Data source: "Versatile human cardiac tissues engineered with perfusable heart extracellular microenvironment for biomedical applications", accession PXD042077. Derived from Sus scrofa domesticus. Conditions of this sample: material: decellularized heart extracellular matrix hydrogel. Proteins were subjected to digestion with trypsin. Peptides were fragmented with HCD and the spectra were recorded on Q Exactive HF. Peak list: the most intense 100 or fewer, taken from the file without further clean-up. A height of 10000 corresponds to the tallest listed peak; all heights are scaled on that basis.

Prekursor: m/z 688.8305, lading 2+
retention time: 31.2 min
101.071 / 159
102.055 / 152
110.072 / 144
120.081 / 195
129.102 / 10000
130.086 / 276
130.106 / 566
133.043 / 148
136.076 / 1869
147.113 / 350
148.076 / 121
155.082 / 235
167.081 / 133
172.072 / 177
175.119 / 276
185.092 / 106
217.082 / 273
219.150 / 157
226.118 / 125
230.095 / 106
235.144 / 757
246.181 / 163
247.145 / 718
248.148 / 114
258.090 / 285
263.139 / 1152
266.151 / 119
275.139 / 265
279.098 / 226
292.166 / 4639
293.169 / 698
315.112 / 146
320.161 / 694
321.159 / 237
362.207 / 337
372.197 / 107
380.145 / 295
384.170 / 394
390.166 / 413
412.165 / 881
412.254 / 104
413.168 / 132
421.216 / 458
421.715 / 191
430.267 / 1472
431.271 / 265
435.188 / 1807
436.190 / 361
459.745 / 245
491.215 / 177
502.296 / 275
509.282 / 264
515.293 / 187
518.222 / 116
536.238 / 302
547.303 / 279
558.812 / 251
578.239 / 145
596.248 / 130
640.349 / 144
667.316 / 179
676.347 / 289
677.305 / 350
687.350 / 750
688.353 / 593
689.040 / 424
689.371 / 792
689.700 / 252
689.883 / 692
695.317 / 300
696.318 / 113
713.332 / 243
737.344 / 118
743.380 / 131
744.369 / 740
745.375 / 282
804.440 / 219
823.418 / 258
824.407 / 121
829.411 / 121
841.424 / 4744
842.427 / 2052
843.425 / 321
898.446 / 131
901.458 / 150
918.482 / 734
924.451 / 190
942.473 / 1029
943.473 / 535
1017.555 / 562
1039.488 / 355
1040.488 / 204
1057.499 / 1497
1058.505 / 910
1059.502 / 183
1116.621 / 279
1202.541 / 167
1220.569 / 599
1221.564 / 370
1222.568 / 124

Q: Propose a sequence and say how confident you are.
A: [Carbamidomethyl]-VYDTPGPC[Carbamidomethyl]PSVK
Assignment confidence: 85%
Other candidates: nothing close

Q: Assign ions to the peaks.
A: a1 (129.102), y1-NH3 (130.086), a1 isotope (130.106), Imm-C(cam) (133.043), Imm-Y (136.076), y1 (147.113), int(PG) (155.082), int(PS-H2O) (167.081), int(PS) (185.092), int(DT) (217.082), int(PC[Carbamidomethyl]-CO) (230.095), y2 (246.181), int(PC[Carbamidomethyl]) (258.090), int(YD) (279.098), a2 (292.166), a2 isotope (293.169), int(GPC[Carbamidomethyl]) (315.112), b2 (320.161), int(YDT) (380.145), int(PGPC[Carbamidomethyl]) (412.165), y4-H2O (412.254), int(PGPC[Carbamidomethyl]) isotope (413.168), y8++ (421.216), y8++ isotope (421.715), y4 (430.267), y4 isotope (431.271), b3 (435.188), b3 isotope (436.190), b4-H2O (518.222), b4 (536.238), int(PGPC[Carbamidomethyl]PS) (596.248), y7 (744.369), y7 isotope (745.375), y8-H2O (823.418), y8 (841.424), y8 isotope (842.427), y8 2nd isotope (843.425), y9 (942.473), y9 isotope (943.473), y10-H2O (1039.488), y10-H2O isotope (1040.488), y10 (1057.499), y10 isotope (1058.505), y10 2nd isotope (1059.502), y11 (1220.569), y11 isotope (1221.564), y11 2nd isotope (1222.568)

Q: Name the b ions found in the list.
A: b2, b3 and b4.

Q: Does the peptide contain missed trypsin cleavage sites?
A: No site was missed.